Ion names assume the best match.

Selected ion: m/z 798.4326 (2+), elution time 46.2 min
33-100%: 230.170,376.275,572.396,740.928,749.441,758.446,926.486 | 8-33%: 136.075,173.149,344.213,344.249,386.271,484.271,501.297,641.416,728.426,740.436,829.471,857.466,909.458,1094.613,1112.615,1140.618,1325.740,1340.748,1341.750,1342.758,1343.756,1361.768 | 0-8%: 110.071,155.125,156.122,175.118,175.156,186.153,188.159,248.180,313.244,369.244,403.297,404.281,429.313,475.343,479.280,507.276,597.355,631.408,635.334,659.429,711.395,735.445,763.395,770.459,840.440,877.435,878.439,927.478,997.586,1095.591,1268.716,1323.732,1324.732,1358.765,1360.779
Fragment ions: y1 +K[TMT6plex] (376.275), y2 +V (475.343), y3 +P (572.396), b1 +[TMT6plex]-R (386.271), b2 +D (501.297), b4 +LN (728.426), b5 +E (857.466), y4-H3PO4 (641.416), y5-H3PO4 (770.459), y7-H3PO4 (997.586), y8-H3PO4 (1112.615), b2-NH3 (484.271), b3-NH3 (597.355), b4-NH3 (711.395), b5-NH3 (840.440), b6-H3PO4 (926.486), a5 (829.471), prec-H3PO4^2+ (749.441), tag ion (230.170)
Suggested sequence: [TMT6plex]-RDLNES[Phospho]PVK[TMT6plex]
Assignment confidence: 99%
Share of listed intensity explained: 52%
Bonds covered: 7 of 8
Residues whose order the peaks leave open: L3-N4

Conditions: Sample organism: Homo sapiens. Sample conditions: material: biliary tract cancer cells; strain: KKU-100; time: 15 min; extract: Fe(III)-IMAC phosphopeptide enrichment. Protein cleavage by trypsin. Recorded on Q Exactive.